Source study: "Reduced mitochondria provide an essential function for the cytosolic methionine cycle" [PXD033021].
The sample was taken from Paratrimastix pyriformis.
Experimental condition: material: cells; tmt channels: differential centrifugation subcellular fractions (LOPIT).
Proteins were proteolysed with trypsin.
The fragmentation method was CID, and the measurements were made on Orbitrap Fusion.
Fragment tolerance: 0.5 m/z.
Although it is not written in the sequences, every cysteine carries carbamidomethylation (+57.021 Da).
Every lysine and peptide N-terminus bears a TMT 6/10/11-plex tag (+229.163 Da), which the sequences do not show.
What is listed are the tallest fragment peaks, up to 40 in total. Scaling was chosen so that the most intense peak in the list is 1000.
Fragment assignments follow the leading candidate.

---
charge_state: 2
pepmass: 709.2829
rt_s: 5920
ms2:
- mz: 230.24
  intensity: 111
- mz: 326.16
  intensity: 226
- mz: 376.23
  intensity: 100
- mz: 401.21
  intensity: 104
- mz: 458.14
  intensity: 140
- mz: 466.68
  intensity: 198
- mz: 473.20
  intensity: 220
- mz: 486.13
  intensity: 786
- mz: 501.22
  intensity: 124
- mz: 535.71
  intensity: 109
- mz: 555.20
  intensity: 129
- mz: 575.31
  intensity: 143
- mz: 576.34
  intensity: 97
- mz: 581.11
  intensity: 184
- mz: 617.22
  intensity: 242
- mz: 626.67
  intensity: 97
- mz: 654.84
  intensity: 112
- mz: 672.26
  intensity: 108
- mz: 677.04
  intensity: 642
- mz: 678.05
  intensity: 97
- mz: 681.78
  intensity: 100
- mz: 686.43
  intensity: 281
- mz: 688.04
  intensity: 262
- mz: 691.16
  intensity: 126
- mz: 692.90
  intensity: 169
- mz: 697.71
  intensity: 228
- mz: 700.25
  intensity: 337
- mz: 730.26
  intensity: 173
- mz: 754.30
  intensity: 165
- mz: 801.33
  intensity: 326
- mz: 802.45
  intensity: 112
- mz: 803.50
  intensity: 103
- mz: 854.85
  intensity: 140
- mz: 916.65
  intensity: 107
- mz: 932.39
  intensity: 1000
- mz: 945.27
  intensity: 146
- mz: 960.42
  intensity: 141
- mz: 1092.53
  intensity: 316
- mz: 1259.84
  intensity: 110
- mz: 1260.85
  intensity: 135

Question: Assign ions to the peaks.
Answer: y2 +CF (326.16); y3 +C (486.13); y4 +M (617.22); y7 +PCA (945.27); b2 +QD (473.20); b4 +PC (730.26); b5 +A (801.33); b6 +M (932.39); b7 +C (1092.53); prec-H2O(2+) (700.25); b5 iso1 (802.45)

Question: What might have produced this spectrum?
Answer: QDPCAMCCF
How sure: secure
Alternatives: none found

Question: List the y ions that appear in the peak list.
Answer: y2, y3, y4 and y7.

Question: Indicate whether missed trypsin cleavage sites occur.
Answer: Missed sites: 0.